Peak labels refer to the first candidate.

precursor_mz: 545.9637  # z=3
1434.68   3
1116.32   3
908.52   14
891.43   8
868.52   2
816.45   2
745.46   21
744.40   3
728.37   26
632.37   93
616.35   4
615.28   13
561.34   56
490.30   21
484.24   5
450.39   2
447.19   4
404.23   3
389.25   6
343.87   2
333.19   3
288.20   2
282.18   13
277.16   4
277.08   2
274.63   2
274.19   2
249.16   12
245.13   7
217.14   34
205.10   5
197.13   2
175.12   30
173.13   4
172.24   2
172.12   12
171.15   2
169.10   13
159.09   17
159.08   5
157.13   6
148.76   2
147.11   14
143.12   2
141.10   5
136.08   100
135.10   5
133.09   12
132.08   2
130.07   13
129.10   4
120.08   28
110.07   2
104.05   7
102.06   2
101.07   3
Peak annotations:
* 104.05 = immonium M
* 136.08 = immonium Y
* 141.10 = int PA-CO
* 169.10 = int PA
* 175.12 = y(1)
* 217.14 = a(2)
* 245.13 = b(2)
* 249.16 = int LY-CO
* 277.16 = int LY
* 282.18 = int PAL
* 288.20 = y(2)
* 389.25 = y(3)
* 447.19 = b(4)
* 490.30 = y(4)
* 561.34 = y(5)
* 615.28 = b(6)
* 632.37 = y(6)
* 728.37 = b(7)
* 744.40 = y(14)-NH3(2+)
* 745.46 = y(7)
* 891.43 = b(8)
* 908.52 = y(8)
Putative peptide: MISDPALYLAATTLR
Est. probability: 99%
Modifications: none
Elemental formula: C73H122N18O22S
Calculated mass: 1634.8702 Da
Mass error: -0.6 ppm
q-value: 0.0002
Protein: V-type proton ATPase subunit H (Tb10.70.7480, Q38CG7)
Residues the ladder does not order: M1-I2, S3-D4, P5-A6

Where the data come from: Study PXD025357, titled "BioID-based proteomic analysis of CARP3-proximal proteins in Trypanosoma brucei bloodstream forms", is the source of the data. The sample derives from Trypanosoma brucei. Recorded for this sample: material: cells; time: bloodstream form. Proteins were cut into peptides with trypsin. MS used: Q Exactive. Fragment m/z values are singly charged equivalents where a charge could be assigned, and as recorded otherwise.